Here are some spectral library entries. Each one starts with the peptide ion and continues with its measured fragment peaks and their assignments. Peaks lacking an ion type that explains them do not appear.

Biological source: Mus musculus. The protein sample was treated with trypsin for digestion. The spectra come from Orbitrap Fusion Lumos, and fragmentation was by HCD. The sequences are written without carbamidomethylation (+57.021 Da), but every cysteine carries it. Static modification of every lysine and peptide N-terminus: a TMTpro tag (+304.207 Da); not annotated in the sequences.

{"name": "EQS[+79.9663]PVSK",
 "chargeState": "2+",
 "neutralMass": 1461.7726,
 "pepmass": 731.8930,
 "peak_mz": [305.214, 406.262, 434.257, 451.320, 534.320, 538.351, 562.315, 631.336, 637.420, 682.904, 716.462, 728.389, 734.472, 803.493, 827.456, 897.439, 914.485, 925.430, 931.551, 994.455],
 "h": [26, 14, 43, 30, 4, 46, 22, 84, 4, 100, 5, 10, 75, 13, 13, 3, 5, 3, 5, 3],
 "ion": ["whole tag", "a1", "b1", "y1", "a2", "y2", "b2", "b3-H3PO4", "y3", "parent-H3PO4(2+)", "y4-H2O", "b4-H3PO4", "y4", "y5-H3PO4", "b5-H3PO4", "a5", "b6-H3PO4", "b5", "y6-H3PO4", "b6-H2O"]}
Reliability: 99%